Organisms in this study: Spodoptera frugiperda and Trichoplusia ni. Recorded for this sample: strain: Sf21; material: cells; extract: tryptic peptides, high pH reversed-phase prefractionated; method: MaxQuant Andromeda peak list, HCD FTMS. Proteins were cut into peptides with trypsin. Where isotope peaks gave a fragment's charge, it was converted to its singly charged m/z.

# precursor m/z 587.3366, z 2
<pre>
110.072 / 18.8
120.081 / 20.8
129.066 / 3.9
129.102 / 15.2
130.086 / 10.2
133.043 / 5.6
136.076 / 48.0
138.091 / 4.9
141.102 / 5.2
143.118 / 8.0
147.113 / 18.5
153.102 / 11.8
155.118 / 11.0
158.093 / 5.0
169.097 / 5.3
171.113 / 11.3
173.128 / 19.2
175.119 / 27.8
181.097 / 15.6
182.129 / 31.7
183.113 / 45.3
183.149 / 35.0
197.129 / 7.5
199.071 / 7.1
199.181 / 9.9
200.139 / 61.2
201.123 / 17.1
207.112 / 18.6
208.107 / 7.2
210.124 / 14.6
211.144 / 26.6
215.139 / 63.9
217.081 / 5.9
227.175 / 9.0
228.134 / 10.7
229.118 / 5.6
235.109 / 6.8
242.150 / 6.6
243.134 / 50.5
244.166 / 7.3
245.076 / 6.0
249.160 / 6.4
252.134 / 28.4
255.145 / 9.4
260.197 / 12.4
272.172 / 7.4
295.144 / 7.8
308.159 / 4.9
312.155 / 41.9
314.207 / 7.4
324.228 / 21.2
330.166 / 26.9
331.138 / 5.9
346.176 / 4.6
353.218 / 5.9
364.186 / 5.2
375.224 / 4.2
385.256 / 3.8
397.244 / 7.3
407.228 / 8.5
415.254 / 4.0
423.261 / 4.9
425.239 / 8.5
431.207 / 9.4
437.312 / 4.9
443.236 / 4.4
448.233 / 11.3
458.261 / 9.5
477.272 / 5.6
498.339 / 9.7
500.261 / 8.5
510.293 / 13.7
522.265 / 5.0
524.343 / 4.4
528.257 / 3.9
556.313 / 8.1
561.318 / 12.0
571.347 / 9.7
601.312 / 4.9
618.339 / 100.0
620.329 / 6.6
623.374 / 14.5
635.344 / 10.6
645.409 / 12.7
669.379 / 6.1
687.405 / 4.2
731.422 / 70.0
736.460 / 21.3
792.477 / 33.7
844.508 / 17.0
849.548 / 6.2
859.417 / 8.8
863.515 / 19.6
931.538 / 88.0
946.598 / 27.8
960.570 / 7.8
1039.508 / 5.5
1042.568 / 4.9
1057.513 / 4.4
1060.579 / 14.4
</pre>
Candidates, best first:
1) LESLLGLC[+57.0215]LR | near certain
Chemical formula: C51H92N14O15S | Calculated mass: 1172.6587 Da | Explained intensity: 36% | Cleavages seen: 8 of 9 | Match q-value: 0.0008
Interpreted peaks:
ion	m/z
imm. C(cam)	133.043
y1-NH3	158.093
y1	175.119
a2	215.139
b2	243.134
b3-H2O	312.155
internal-SLL	314.207
b3	330.166
b4-H2O	425.239
y3-NH3	431.207
y3	448.233
y4	561.318
y5-NH3	601.312
y5	618.339
y6	731.422
y7	844.508
y8	931.538
y9-H2O	1042.568
y9	1060.579